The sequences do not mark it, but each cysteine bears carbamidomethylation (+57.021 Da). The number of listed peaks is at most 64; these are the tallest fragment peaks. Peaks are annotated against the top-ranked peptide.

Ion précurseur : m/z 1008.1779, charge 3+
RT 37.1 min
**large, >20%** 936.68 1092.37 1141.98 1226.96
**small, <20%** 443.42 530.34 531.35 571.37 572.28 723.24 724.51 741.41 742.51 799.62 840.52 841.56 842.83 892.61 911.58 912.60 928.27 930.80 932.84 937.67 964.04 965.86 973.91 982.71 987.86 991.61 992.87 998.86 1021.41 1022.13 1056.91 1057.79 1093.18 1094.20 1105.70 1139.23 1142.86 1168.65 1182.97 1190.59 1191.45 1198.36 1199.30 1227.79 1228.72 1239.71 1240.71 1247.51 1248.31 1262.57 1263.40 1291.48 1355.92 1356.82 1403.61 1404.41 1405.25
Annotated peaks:
b5	571.37
b5 isotope	572.28
b7	741.41
b7 isotope	742.51
b8	840.52
b8 isotope	841.56
b9	911.58
y19²⁺	928.27
b10	982.71
y10	991.61
y21²⁺	1021.41
y22²⁺	1056.91
y23²⁺	1092.37
y24²⁺	1141.98
y25²⁺	1198.36
y26²⁺	1226.96
b26²⁺	1247.51
y27²⁺	1262.57
Proposed peptide: TDPWAGLVAADAAVSAEGHVIGGYAISPQAK
Est. probability: 0.99
Modified residues: none; Calculated mass: 3021.5196 Da; Precursor mass error: -2.6 ppm; Matched intensity: 38%; Backbone bonds with an ion: 10 of 30; Source protein: Major capsid protein (B2M23_00015, A0AAC9QUS4); Taxon: Eubacterium limosum; Precursor neutral mass: 3021.512 Da

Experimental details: Species sampled: Eubacterium limosum. The sample: strain: ATCC 8486; genome: CP019962.1; material: cells; treatment: gamma-butyrobetaine as growth substrate; dose: 50 mM; medium: defined anaerobic low salt medium. Proteolysis: trypsin. Recorded on Orbitrap Fusion. Fragments were measured at unit resolution, so match them within 0.5 m/z.